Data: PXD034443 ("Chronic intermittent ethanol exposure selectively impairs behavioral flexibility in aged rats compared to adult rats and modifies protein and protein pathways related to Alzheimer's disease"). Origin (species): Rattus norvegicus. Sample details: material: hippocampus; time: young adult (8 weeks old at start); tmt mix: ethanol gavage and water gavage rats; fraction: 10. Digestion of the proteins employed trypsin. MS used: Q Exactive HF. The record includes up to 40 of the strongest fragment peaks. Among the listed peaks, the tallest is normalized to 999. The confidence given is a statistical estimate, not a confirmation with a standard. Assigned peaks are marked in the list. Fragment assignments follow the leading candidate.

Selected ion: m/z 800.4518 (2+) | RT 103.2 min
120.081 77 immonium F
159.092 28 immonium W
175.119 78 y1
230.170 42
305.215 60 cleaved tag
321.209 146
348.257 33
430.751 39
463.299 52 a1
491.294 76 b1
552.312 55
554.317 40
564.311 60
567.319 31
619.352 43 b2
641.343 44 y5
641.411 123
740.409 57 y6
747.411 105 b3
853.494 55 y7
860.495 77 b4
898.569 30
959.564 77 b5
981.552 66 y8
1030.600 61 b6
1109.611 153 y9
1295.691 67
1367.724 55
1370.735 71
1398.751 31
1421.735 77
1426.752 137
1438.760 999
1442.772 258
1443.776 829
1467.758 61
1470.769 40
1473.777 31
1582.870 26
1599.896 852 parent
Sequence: (tmtpro)-WQQIVAFFTR - 0.99
Theoretical neutral mass: 1598.8894 Da | Explained intensity: 37% | Species: Rattus norvegicus | Order not shown by the fragments: F7-T9